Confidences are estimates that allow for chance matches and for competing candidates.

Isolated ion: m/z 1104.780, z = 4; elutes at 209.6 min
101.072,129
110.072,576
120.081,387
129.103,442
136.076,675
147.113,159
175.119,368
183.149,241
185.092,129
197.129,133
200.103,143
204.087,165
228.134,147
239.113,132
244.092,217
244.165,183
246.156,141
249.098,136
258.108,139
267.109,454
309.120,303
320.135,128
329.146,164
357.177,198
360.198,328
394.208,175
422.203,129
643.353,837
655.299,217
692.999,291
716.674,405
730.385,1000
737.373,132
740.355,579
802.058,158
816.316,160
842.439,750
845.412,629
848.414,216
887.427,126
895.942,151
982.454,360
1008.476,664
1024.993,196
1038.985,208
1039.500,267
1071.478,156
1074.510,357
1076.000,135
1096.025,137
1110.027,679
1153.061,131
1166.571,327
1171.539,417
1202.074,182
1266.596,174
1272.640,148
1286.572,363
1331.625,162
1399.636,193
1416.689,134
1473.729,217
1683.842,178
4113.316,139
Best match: HEAFESDLAAHQDRVEQIAAIAQELNELDYYDSPSVNAR isolated at M+1 (85%)
PTMs: none
Chemical formula: C190H288N54O68
Monoisotopic mass: 4414.0738 Da
Source protein: Alpha-actinin-1 (ACTN1, P12814)
Protein's organism: Homo sapiens
Residues whose order the peaks leave open: H1-E2, A3-D7, L8-A10, H11-Q17, A22-E24, L25-L28, P34-V36
Fragment assignments: y(1) 175.119 | y(2) 246.156 | y(3) 360.198 | y(6) 643.353 | y(7) 730.385 | y(8) 845.412 | y(9) 1008.476 | y(10) 1171.539 | y(11) 1286.572 | b(2) 267.109 | b(7) 816.316 | b(10) 1071.478 | b(17)++ 982.454 | b(17)+++ 655.299 | b(18)++ 1038.985 | b(18)+++ 692.999 | b(19)++ 1074.510 | b(19)+++ 716.674 | b(20)++ 1110.027 | b(20)+++ 740.355 | b(21)++ 1166.571 | b(24)+++ 887.427 | y(26)-H2O++ 1473.729 | b(2)-H2O 249.098 | b(3)-H2O 320.135 | a(2) 239.113 | internal SP 185.092 | internal AQ 200.103 | internal LN 228.134 | internal QD 244.092 | internal EQ 258.108 | internal AQE 329.146 | internal VEQ 357.177 | imm(Q) 101.072 | imm(H) 110.072 | imm(F) 120.081 | imm(Y) 136.076

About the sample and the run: The sample material stems from Homo sapiens. The sample was digested using trypsin. The fragments were produced by HCD.